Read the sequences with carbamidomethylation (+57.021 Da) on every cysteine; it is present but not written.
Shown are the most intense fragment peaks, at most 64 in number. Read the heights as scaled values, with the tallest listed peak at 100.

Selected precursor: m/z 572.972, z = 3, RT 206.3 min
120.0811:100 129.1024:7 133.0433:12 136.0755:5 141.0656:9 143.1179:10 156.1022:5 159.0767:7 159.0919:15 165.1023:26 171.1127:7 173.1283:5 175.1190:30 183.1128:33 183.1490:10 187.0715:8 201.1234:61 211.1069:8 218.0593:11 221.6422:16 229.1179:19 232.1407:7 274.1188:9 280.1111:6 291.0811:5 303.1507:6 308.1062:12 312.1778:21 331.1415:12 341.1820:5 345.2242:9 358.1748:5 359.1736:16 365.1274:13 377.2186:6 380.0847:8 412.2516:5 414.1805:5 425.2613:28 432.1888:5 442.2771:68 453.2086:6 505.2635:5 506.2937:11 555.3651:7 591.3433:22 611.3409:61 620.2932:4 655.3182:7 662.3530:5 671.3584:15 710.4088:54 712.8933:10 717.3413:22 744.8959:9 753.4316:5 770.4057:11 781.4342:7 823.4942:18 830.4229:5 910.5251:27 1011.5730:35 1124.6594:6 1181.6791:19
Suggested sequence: EVFCGLTSIVWLHR (0.99)
Modified residues: only the fixed ones; Chemical formula: C79H121N21O20S; Measured neutral mass: 1715.894 Da; Order taken from the database: E1-V2
Assigned peaks:
y1 +R	175.1190
y2 +H	312.1778
y3 +L	425.2613
y4 +W	611.3409
y5 +V	710.4088
y6 +I	823.4942
y6++	412.2516
y7 +S	910.5251
y8 +T	1011.5730
y8++	506.2937
y9 +L	1124.6594
y10 +G	1181.6791
y10++	591.3433
y11++ +C	671.3584
y12++ +F	744.8959
b2 +EV	229.1179
y11-H2O++	662.3530
b2-H2O	211.1069
b3-H2O	358.1748
a2	201.1234
GL-CO internal	143.1179
GL internal	171.1127
CG internal	218.0593
FC-CO internal	280.1111
FC internal	308.1062
CGL internal	331.1415
FCG internal	365.1274
CGLT internal	432.1888
imm(F)	120.0811
imm(C(cam))	133.0433
imm(W)	159.0919

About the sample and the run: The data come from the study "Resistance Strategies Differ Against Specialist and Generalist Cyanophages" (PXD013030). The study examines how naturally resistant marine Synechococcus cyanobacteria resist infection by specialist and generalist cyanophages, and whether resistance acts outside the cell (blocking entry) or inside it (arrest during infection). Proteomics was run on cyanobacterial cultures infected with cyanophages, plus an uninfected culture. Sample details: organism: Synechococcus; treatment: cyanophage infection. The digest was prepared with trypsin. Instrument: Q Exactive; fragmentation: HCD.